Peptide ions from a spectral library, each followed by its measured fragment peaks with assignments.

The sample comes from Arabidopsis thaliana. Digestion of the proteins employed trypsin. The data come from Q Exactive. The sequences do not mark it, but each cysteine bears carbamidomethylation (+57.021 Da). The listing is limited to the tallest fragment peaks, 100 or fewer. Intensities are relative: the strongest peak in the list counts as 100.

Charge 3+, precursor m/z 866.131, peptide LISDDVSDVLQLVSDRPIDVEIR
185.1646	8	?
199.1804	78	a(2)
201.1232	19	int(IS)
211.1430	5	int(PI)
217.1330	16	?
227.1749	19	b(2)
229.0993	8	?
245.1288	10	?
288.2026	47	y(2)
296.1975	5	b(3)-H2O
318.0933	33	int(SDD)
482.2678	4	?
499.2941	21	y(8) 2+
516.3148	60	y(4)
566.2896	2	?
776.3301	4	?
826.9753	8	y(14) 2+
841.4810	17	y(7)
856.3806	11	?
864.4584	8	?
869.4976	2	?
873.4638	11	?
876.5014	33	y(15) 2+
892.4786	20	?
893.4668	5	?
934.0055	9	y(16) 2+
935.0206	5	?
955.4479	5	?
977.5417	54	y(17) 2+
1027.0692	30	y(18) 2+
1028.0583	27	?
1084.5862	17	y(19) 2+
1085.0682	18	?
1092.5592	5	?
1142.0963	9	y(20) 2+
1177.5975	5	?
1182.6144	8	y(10)-NH3
1185.6101	100	b(11)
1438.7770	5	?
1439.8124	4	?
ID confidence: 0.99